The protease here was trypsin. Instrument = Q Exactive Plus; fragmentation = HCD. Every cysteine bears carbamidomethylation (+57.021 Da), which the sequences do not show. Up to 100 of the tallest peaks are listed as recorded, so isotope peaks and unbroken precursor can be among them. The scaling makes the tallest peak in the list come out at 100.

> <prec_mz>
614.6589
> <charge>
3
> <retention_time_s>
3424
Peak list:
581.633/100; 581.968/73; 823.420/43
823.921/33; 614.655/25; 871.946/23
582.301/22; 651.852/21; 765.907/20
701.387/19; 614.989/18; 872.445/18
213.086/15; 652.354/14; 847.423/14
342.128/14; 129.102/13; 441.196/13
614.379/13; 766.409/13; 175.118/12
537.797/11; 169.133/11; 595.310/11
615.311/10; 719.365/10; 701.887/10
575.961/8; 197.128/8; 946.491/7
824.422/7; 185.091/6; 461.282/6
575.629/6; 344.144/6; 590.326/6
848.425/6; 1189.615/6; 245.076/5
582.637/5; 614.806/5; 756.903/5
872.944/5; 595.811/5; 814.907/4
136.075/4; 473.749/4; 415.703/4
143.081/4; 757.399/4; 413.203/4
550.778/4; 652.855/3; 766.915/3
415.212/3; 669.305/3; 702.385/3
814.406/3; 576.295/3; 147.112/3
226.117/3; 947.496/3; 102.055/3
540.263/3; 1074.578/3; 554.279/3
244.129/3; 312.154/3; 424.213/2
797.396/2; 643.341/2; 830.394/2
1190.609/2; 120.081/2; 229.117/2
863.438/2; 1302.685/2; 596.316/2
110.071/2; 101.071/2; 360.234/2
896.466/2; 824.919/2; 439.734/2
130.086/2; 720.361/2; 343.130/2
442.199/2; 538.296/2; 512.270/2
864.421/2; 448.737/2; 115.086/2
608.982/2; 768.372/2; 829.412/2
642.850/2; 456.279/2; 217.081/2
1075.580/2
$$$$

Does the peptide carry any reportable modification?
No, nothing to report.

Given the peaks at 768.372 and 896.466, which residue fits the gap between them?
They sit 128.094 apart, and that matches lysine (K) (residue mass 128.095).

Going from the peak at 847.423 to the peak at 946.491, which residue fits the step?
With a residue mass of 99.068, valine (V) matches the gap of 99.068.

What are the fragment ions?
175.12: y1+
360.23: y3+
461.28: y4+
590.33: y5+
719.37: y6+
847.42: y7+
424.21: y7++
946.49: y8+
473.75: y8++
1074.58: y9+
537.80: y9++
1189.62: y10+
595.31: y10++
1302.69: y11+
651.85: y11++
701.39: y12++
765.91: y13++
823.42: y14++
871.95: y15++
581.63: y15+++
197.13: b2+
312.15: b3+
441.20: b4+
540.26: b5+
768.37: b7+
896.47: b8+
448.74: b8++
829.41: y7-H2O+
830.39: y7-NH3+
415.21: y7-H2O++
415.70: y7-NH3++
642.85: y11-H2O++
643.34: y11-NH3++
756.90: y13-H2O++
814.91: y14-NH3++
863.44: y15-NH3++
439.73: b8-H2O++
169.13: a2+
413.20: a4+
512.27: a5+
608.98: precursor-NH3+++
614.66: precursor+++
185.09: int PD-CO
213.09: int PD
217.08: int DE-CO
229.12: int EV
244.13: int DK
245.08: int DE
342.13: int PDE
344.14: int DEV
456.28: int VIDK
554.28: int PDEVI
669.31: int PDEVID
101.07: immonium Q
102.06: immonium E
343.13: int PDE 13C
442.20: b4+ 13C
538.30: y9++ 13C
581.97: y15+++ 13C
582.30: y15+++ 13C2
582.64: y15+++ 13C3
595.81: y10++ 13C
596.32: y10++ 13C2
614.99: precursor+++ 13C
652.35: y11++ 13C
652.86: y11++ 13C2
701.89: y12++ 13C
702.39: y12++ 13C2
757.40: y13-H2O++ 13C
766.41: y13++ 13C
766.92: y13++ 13C2
823.92: y14++ 13C
824.42: y14++ 13C2
824.92: y14++ 13C3
848.43: y7+ 13C
872.45: y15++ 13C
872.94: y15++ 13C2
947.50: y8+ 13C
1075.58: y9+ 13C
1190.61: y10+ 13C

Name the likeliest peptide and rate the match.
- VPDEVIDKVQEETGKR, high, 99%